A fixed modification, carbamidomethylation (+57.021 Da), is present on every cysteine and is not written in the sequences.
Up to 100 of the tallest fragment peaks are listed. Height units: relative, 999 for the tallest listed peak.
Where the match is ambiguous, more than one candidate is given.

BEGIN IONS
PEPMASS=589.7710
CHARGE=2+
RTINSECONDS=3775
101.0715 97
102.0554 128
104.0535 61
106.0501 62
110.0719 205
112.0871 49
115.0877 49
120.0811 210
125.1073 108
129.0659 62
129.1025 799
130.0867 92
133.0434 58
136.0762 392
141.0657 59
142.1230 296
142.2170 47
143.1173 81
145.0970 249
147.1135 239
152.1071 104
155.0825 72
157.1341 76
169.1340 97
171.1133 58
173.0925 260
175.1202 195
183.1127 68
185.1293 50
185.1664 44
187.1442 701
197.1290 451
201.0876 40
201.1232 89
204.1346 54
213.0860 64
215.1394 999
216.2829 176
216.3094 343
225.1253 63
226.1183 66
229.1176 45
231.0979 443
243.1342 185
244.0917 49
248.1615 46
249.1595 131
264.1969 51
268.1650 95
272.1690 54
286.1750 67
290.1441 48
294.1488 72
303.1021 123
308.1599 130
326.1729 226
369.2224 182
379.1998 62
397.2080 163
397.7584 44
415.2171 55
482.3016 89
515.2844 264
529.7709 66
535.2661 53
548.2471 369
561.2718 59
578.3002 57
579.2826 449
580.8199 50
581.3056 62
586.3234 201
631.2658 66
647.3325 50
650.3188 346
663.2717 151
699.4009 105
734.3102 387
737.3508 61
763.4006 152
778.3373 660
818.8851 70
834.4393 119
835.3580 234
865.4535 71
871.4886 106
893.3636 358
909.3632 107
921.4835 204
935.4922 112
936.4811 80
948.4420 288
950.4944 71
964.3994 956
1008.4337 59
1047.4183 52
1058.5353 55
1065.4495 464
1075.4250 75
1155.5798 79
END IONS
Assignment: LTADFREDPD
Estimated confidence: near certain, 99%
Modified residues: none
Molecular formula: C50H75N13O20
Calculated monoisotopic mass: 1177.5251 Da
Error: +2.0 ppm
Matched intensity: 38%
From protein: Aspartate aminotransferase, cytoplasmic (GOT1, P17174)
Location: 21-30
Neutral mass: 1177.527 Da
Termini: one end was not made by the enzyme
Order not shown by the fragments: R6-D8, P9-D10
Peak annotations:
- Imm-E, 102.0554
- Imm-R-NH3, 112.0871
- Imm-F, 120.0811
- a2, 187.1442
- b2-H2O, 197.1290
- y2-H2O, 213.0860
- b2, 215.1394
- y2, 231.0979
- b3-H2O, 268.1650
- b3, 286.1750
- internal DFRE, 548.2471
- y5, 631.2658
- y6, 778.3373
- y7, 893.3636
- b8, 948.4420
- y8, 964.3994
- y9, 1065.4495

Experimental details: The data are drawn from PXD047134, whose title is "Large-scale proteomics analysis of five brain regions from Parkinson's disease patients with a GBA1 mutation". Species: Homo sapiens. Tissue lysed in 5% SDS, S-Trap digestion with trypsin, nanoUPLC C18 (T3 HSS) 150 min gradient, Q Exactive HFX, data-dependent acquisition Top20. Recorded for this sample: material: brain tissue; clinical group: idiopathic Parkinson's disease. Protein cleavage by trypsin. Peptide fragmentation: HCD.